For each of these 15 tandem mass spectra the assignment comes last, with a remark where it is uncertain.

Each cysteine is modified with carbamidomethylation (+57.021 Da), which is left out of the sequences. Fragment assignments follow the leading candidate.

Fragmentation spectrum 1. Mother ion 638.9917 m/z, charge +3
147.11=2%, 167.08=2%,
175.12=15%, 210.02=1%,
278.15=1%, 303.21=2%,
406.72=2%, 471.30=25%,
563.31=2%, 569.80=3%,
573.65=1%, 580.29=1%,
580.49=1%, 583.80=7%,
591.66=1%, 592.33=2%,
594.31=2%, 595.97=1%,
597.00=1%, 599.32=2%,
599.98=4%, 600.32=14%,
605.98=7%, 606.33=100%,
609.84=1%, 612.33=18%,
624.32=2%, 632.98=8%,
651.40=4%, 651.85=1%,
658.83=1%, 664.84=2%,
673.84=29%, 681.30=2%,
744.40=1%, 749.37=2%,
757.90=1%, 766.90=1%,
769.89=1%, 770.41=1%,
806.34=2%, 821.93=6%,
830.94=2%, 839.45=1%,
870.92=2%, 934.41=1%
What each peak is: nothing assigned
Plausible peptides: no reliable match

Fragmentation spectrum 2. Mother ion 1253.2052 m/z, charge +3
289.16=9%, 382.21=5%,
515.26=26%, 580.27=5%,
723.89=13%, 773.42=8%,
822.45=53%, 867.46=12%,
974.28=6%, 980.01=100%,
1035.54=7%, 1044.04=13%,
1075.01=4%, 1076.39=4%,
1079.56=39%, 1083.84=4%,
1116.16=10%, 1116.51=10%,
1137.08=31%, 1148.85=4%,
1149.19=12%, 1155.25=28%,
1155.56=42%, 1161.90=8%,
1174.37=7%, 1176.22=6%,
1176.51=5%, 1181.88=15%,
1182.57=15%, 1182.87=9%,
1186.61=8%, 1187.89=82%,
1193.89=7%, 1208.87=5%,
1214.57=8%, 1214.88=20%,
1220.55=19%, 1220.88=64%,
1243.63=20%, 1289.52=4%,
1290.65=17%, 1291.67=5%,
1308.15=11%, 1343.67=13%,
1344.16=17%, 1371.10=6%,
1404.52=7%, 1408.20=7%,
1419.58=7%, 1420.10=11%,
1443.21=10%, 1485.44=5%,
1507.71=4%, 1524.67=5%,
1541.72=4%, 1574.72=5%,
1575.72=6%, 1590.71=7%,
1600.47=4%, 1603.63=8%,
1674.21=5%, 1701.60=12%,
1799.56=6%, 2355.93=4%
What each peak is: 289.16: y2 | 382.21: b4-H3PO4 | 515.26: y4 | 723.89: y12^2+ | 773.42: y13^2+ | 822.45: y7 | 867.46: y15^2+ | 974.28: b8-H3PO4 | 980.01: y17^2+ | 1035.54: y18-NH3^2+ | 1044.04: y18^2+ | 1079.56: y19^2+ | 1137.08: y20^2+ | 1174.37: b10-H3PO4 | 1186.61: y21^2+ | 1220.55: precursor-H3PO4^3+ | 1220.88: precursor-H3PO4^3+ 13C | 1243.63: y22^2+ | 1308.15: y23^2+ | 1343.67: y24^2+ | 1344.16: y24^2+ 13C | 1408.20: y25^2+ | 1674.21: y29-H2O^2+ | 1701.60: b15-H3PO4 | 1799.56: b15
Plausible peptides:
1. KS[+79.9663]PSS[+79.9663]ES[+79.9663]EAENVDAQPQSTVRPEEIPPIPENR - tentative, 40%
2. KSPS[+79.9663]S[+79.9663]ES[+79.9663]EAENVDAQPQSTVRPEEIPPIPENR - tentative, 40%
3. KS[+79.9663]PS[+79.9663]S[+79.9663]ESEAENVDAQPQSTVRPEEIPPIPENR - doubtful, 10%
4. KS[+79.9663]PS[+79.9663]SES[+79.9663]EAENVDAQPQSTVRPEEIPPIPENR - doubtful, 10%
Same sequence; the site is what is uncertain.

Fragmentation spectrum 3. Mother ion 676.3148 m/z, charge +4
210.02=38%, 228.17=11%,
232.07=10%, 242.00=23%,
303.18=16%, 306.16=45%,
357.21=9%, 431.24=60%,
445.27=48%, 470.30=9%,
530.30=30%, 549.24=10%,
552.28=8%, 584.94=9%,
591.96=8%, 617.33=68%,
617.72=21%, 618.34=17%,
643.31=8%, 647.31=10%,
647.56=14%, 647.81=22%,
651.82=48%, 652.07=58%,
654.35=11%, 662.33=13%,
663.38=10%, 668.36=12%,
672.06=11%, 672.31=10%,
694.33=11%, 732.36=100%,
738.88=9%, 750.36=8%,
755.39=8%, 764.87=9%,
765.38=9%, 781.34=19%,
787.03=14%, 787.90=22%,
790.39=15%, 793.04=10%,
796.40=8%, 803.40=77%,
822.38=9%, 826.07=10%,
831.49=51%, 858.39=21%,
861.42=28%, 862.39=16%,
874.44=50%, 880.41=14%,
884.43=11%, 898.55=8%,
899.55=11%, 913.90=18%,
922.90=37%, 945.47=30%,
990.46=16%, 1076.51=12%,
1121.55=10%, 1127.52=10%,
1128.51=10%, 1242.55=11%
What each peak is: 228.17: b2 | 303.18: y2 | 357.21: b3 | 431.24: y3 | 470.30: b4 | 530.30: y4 | 651.82: precursor-H3PO4^4+ | 652.07: precursor-H3PO4^4+ 13C | 668.36: b6-H3PO4 | 672.06: precursor-NH3^4+ | 672.31: precursor-NH3^4+ 13C | 732.36: y6 | 738.88: y14^2+ | 755.39: b7-H3PO4 | 764.87: b14-H3PO4^2+ | 765.38: b14-H3PO4^2+ 13C | 796.40: y15^2+ | 803.40: y7 | 874.44: y8 | 884.43: b8-H3PO4 | 945.47: y9 | 1076.51: y10 | 1128.51: b10-H3PO4
Plausible peptides:
1. KVELS[+79.9663]ESEEDKGSKMAAADSVQQR - leaning, 70%
2. KVELSES[+79.9663]EEDKGSKMAAADSVQQR - doubtful, 30%
Same sequence; the site is what is uncertain.

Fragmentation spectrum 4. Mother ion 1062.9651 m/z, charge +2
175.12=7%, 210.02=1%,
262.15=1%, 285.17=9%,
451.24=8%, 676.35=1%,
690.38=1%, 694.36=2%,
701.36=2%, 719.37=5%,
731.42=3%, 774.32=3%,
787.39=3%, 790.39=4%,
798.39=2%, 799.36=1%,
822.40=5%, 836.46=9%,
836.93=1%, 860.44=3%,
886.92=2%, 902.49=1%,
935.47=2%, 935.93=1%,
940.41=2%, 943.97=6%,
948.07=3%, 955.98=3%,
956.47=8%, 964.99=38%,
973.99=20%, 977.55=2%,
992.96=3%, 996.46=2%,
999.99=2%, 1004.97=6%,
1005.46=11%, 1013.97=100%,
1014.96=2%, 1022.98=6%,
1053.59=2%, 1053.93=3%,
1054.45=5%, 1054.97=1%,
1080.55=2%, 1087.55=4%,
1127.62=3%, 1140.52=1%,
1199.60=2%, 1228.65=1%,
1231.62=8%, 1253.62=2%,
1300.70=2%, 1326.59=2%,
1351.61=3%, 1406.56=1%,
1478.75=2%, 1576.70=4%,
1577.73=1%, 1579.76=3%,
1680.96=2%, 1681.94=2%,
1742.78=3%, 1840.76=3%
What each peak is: nothing assigned
Plausible peptides: no reliable match

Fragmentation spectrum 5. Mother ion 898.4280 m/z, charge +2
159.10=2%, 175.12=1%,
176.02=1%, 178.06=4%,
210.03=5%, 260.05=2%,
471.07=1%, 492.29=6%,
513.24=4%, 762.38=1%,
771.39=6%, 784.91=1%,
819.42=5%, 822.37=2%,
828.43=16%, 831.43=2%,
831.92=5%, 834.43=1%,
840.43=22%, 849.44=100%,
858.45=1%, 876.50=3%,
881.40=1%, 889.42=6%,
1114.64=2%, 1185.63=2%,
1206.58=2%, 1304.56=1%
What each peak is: nothing assigned
Plausible peptides: unidentified

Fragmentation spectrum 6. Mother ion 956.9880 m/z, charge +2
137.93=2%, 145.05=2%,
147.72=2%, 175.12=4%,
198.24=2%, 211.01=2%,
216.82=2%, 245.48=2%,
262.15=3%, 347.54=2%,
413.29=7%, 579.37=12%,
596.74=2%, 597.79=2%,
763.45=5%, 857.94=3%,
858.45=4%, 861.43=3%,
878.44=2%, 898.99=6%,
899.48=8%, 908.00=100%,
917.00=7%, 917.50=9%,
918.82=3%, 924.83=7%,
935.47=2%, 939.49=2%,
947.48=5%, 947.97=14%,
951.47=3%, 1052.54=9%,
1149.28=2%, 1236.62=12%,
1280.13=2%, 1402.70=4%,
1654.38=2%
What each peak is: nothing assigned
Plausible peptides: unassigned

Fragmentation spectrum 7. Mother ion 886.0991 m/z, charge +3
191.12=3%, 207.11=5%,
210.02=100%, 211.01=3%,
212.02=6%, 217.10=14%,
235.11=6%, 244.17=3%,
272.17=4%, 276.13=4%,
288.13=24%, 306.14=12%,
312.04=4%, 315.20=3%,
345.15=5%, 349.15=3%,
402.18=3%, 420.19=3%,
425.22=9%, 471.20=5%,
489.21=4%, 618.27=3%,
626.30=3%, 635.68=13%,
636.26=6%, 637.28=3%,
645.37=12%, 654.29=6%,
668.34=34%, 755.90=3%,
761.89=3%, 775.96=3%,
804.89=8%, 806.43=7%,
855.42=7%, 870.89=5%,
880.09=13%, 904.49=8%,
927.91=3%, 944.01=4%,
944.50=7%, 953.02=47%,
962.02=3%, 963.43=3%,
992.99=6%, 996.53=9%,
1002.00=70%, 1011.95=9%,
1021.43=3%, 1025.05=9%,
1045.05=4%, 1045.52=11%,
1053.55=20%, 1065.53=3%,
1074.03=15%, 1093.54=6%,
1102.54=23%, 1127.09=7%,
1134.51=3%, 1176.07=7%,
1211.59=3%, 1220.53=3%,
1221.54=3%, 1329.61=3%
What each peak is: nothing assigned
Plausible peptides: no confident match

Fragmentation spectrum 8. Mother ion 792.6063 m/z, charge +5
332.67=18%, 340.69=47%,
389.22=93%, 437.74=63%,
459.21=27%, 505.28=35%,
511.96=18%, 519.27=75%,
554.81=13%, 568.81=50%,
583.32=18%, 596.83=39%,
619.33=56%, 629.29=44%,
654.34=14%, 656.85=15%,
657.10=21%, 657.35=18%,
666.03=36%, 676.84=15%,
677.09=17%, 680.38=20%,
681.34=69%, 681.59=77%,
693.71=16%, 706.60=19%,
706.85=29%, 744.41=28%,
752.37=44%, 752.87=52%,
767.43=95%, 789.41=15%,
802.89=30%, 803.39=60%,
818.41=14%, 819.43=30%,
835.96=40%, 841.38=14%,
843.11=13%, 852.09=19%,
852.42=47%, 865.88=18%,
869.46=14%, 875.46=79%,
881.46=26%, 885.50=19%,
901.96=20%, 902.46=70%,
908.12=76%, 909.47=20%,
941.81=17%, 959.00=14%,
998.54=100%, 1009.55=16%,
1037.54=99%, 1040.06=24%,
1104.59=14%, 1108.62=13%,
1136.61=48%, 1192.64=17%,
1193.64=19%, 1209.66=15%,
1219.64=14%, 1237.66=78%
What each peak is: nothing assigned
Plausible peptides: not identified

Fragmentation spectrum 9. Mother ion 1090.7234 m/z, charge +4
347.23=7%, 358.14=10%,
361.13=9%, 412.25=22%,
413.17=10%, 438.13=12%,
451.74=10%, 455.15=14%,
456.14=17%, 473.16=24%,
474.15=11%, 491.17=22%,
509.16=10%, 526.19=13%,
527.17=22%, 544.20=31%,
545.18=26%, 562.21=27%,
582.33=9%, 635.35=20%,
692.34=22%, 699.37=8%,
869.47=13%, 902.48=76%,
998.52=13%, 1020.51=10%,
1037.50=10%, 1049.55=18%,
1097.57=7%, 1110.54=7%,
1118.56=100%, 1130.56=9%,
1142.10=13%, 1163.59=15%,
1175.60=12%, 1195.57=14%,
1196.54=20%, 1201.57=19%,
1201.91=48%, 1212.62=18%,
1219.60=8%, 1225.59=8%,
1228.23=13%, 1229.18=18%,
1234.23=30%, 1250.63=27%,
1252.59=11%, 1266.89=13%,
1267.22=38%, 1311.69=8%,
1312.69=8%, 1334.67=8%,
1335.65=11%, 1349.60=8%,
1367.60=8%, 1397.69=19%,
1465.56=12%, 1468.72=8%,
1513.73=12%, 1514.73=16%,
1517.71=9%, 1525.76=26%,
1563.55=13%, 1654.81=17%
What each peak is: nothing assigned
Plausible peptides: unassigned

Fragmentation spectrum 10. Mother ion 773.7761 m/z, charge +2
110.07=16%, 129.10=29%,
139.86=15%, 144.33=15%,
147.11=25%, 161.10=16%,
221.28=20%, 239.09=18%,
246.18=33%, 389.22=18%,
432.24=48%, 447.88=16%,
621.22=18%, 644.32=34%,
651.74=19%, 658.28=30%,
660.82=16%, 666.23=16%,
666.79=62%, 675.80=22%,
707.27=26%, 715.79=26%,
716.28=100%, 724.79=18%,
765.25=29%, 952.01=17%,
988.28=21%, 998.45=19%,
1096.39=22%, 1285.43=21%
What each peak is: 110.07: H immonium | 129.10: y1-H2O | 147.11: y1 | 246.18: y2 | 432.24: y4 | 644.32: y6 | 651.74: b12-H3PO4^2+ | 666.23: y11^2+ | 724.79: precursor-H3PO4^2+ | 765.25: precursor-NH3^2+ | 1096.39: y10-H3PO4
Plausible peptides:
1. QSHSES[+79.9663]S[+79.9663]PDGEVK - tentative, 45%
2. QSHS[+79.9663]ESS[+79.9663]PDGEVK - doubtful, 35%
3. QSHS[+79.9663]ES[+79.9663]SPDGEVK - doubtful, 10%
Same sequence; the site is what is uncertain.

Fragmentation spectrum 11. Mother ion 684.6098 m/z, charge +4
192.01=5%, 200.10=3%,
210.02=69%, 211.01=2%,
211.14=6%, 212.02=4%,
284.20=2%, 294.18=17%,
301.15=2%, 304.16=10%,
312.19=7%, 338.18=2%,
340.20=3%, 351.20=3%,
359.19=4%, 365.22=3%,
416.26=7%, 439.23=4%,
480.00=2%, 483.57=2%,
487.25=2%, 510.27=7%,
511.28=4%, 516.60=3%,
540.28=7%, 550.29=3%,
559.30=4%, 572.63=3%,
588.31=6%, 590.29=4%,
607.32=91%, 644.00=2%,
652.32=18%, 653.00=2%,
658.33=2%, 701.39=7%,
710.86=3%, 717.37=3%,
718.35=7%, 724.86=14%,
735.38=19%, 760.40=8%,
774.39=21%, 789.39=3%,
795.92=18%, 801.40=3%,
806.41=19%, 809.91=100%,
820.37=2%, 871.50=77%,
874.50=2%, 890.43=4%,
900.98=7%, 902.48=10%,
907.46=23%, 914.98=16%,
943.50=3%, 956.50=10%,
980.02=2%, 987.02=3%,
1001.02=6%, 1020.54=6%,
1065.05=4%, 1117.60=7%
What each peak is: 200.10: int AQ | 211.14: int PL | 294.18: int PLT-H2O | 301.15: int TAQ | 304.16: y5^2+ | 312.19: int PLT | 338.18: y2 | 340.20: b6-H3PO4^2+ | 359.19: y6-H2O^2+ | 439.23: y3 | 483.57: b12^3+ | 510.27: y4 | 511.28: int PLTAQ | 516.60: b13^3+ | 540.28: b14^3+ | 550.29: y10-H2O^2+ | 559.30: y10^2+ | 572.63: b15^3+ | 590.29: y5-NH3 | 607.32: y5 | 644.00: b17^3+ | 717.37: y6-H2O | 718.35: y6-NH3 | 724.86: b12^2+ | 735.38: y6 | 760.40: y14-H2O^2+ | 774.39: b13^2+ | 789.39: y7-NH3 | 795.92: y15-H2O^2+ | 801.40: b14-NH3^2+ | 806.41: y7 | 809.91: b14^2+ | 890.43: y8-NH3 | 907.46: y8 | 914.98: b16^2+ | 956.50: b17-H2O^2+ | 980.02: y18^2+ | 1001.02: b18^2+ | 1020.54: y9 | 1065.05: b19^2+ | 1117.60: y10
Plausible peptides:
1. SPLRRS[+79.9663]PPRASYVAPLTAQPATYR - tentative, 50%
2. S[+79.9663]PLRRSPPRASYVAPLTAQPATYR - doubtful, 35%
3. SPLRRSPPRAS[+79.9663]YVAPLTAQPATYR - doubtful, 10%
Same sequence; the site is what is uncertain.

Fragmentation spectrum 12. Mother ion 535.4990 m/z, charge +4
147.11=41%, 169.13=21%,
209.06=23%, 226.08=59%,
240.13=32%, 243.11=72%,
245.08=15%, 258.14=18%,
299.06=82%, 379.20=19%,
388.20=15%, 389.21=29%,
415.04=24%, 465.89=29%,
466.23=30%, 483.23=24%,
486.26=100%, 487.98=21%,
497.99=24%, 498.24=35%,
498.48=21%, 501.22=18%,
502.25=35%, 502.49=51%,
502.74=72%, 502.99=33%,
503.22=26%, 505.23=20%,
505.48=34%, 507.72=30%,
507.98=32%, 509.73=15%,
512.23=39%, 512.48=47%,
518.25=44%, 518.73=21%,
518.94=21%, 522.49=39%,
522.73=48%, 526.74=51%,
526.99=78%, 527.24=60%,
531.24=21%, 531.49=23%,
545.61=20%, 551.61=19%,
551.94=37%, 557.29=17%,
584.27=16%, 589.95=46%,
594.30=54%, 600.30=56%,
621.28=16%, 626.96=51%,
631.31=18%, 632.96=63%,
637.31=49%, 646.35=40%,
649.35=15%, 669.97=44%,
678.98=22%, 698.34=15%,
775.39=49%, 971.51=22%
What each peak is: 147.11: y1 | 226.08: b2-NH3 | 243.11: b2 | 258.14: y2-NH3 | 379.20: y6-H2O^2+ | 388.20: y6^2+ | 389.21: y3 | 465.89: y11^3+ | 466.23: y11^3+ 13C | 486.26: y8^2+ | 501.22: int EKEN | 518.25: y4 | 531.24: precursor-NH3^4+ | 531.49: precursor-NH3^4+ 13C | 551.61: y13^3+ | 551.94: y13^3+ 13C | 584.27: b14^3+ | 589.95: y14^3+ | 632.96: y15^3+ | 646.35: y5 | 649.35: y11-H3PO4^2+ | 698.34: y11^2+ | 775.39: y6 | 971.51: y8
Plausible peptides:
1. NQEDEKTRS[+79.9663]PVEKENQK - leaning, 75%
2. NQEDEKT[+79.9663]RSPVEKENQK - doubtful, 25%
Same sequence; the site is what is uncertain.

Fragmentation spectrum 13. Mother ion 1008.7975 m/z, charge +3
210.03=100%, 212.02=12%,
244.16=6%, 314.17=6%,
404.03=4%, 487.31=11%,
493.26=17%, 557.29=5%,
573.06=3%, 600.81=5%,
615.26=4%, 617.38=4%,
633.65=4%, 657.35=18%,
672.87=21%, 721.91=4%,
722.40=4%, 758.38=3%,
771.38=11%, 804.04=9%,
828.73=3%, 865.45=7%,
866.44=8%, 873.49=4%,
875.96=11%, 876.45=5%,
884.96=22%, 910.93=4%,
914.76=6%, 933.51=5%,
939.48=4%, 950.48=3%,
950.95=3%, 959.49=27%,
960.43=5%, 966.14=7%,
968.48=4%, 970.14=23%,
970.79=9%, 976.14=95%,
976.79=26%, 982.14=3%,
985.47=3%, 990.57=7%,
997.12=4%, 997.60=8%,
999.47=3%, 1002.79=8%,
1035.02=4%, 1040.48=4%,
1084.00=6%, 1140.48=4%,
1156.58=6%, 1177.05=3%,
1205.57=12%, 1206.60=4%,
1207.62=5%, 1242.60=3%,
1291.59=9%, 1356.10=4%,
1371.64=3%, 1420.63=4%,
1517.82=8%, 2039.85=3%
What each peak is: 244.16: y4^2+ | 314.17: b3 | 487.31: y4 | 493.26: y9^2+ | 557.29: y10^2+ | 600.81: y11^2+ | 615.26: b6 | 657.35: y12^2+ | 758.38: y14^2+ | 875.96: y16-H2O^2+ | 876.45: y16-NH3^2+ | 884.96: y16^2+ | 976.14: precursor-H3PO4^3+ | 1002.79: precursor-H2O^3+ | 1035.02: y20-H3PO4^2+ | 1040.48: y19^2+ | 1084.00: y20^2+ | 1156.58: y23-H3PO4^2+ | 1177.05: y22^2+ | 1205.57: y23^2+ | 1242.60: y25-H3PO4^2+ | 1291.59: y25^2+ | 1356.10: y26^2+ | 1371.64: y27-H3PO4^2+ | 1420.63: y27^2+ | 2039.85: b20
Plausible peptides:
1. ALEEGDGSVSGSS[+79.9663]PRSDISQPASQDGVRR - fairly confident, 85%
2. ALEEGDGSVSGS[+79.9663]SPRSDISQPASQDGVRR - doubtful, 10%
Same sequence; the site is what is uncertain.
Theoretical neutral mass: 3023.3582 Da; Backbone bonds with an ion: 14 of 28; Order taken from the database: A1-L2, G5-D6, S8-V9, G11-S13, P14-R15, S16-D17, P21-D25, G26-R29

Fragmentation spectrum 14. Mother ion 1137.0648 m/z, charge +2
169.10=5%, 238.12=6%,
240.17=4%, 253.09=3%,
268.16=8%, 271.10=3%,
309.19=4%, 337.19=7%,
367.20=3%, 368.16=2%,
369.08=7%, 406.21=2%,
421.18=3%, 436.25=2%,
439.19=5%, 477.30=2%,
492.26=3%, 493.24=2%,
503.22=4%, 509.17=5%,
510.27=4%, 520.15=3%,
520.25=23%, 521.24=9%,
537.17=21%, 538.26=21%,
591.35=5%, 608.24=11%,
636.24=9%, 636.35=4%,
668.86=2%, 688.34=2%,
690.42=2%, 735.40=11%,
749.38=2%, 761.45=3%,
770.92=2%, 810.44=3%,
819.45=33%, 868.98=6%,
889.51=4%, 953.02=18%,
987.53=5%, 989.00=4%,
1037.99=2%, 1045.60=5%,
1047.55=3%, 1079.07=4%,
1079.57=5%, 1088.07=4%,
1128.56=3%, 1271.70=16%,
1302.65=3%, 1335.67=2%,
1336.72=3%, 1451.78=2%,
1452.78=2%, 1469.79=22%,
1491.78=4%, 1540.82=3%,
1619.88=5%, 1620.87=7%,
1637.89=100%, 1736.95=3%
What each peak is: 169.10: int PA | 268.16: int PAV | 271.10: b3-H3PO4 | 367.20: int PAPT | 368.16: b4-H3PO4 | 369.08: b3 | 436.25: int PAVPA | 439.19: b5-H3PO4 | 477.30: y4 | 509.17: a5 | 520.15: b5-NH3 | 537.17: b5 | 538.26: b6-H3PO4 | 591.35: y5 | 608.24: a6 | 636.24: b6 | 636.35: y12^2+ | 690.42: y6 | 735.40: y14^2+ | 761.45: y7 | 770.92: y15^2+ | 810.44: y16-H2O^2+ | 819.45: y16^2+ | 868.98: y17^2+ | 889.51: y8 | 953.02: y19^2+ | 987.53: y20-H3PO4^2+ | 1045.60: y10 | 1088.07: precursor-H3PO4^2+ | 1128.56: precursor-NH3^2+ | 1271.70: y12 | 1451.78: y14-H2O | 1452.78: y14-NH3 | 1469.79: y14 | 1540.82: y15 | 1619.88: y16-H2O | 1620.87: y16-NH3 | 1637.89: y16 | 1736.95: y17
Plausible peptides:
1. NSS[+79.9663]PAVPAPTPEGVQAVNTTKK - confident, 98%
Theoretical neutral mass: 2272.1100 Da; Backbone bonds with an ion: 12 of 21; Order taken from the database: N1-S3, P4-A5, P9-T10, P11-E12, G13-V14, T19-K22

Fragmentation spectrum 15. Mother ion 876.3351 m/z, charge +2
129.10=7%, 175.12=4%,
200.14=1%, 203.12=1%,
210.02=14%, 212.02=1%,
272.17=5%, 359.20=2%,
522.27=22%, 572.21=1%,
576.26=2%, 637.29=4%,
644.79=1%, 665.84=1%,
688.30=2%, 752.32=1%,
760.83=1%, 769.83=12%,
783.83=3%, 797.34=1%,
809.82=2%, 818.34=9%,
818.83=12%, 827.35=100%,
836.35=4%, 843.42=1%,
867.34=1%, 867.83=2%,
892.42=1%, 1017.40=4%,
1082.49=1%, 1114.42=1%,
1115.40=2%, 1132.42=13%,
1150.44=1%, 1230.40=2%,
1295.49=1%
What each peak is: 175.12: y1 | 359.20: y3 | 522.27: y4 | 572.21: b5-H3PO4 | 576.26: y10-H3PO4^2+ | 637.29: y5 | 644.79: y11-H3PO4^2+ | 688.30: y12-H3PO4^2+ | 752.32: y6 | 769.83: y13-H3PO4^2+ | 809.82: y13-H2O^2+ | 818.83: y13^2+ | 827.35: precursor-H3PO4^2+ | 867.34: precursor-H2O^2+ | 867.83: precursor-NH3^2+ | 1017.40: b9-H3PO4 | 1082.49: y9 | 1132.42: b10-H3PO4 | 1230.40: b10 | 1295.49: b11-H3PO4
Plausible peptides:
1. DYSHS[+79.9663]SSRDDYPSR - fairly confident, 85%
2. DYSHSS[+79.9663]SRDDYPSR - doubtful, 5%
3. DYSHSSS[+79.9663]RDDYPSR - doubtful, 5%
Same sequence; the site is what is uncertain.
Theoretical neutral mass: 1750.6584 Da; Backbone bonds with an ion: 7 of 13; Order taken from the database: Y2-S5, S6-R8, P12-S13

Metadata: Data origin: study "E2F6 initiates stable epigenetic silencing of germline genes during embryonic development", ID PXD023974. Species sampled: Mus musculus. Acquisition was done on Q Exactive Plus.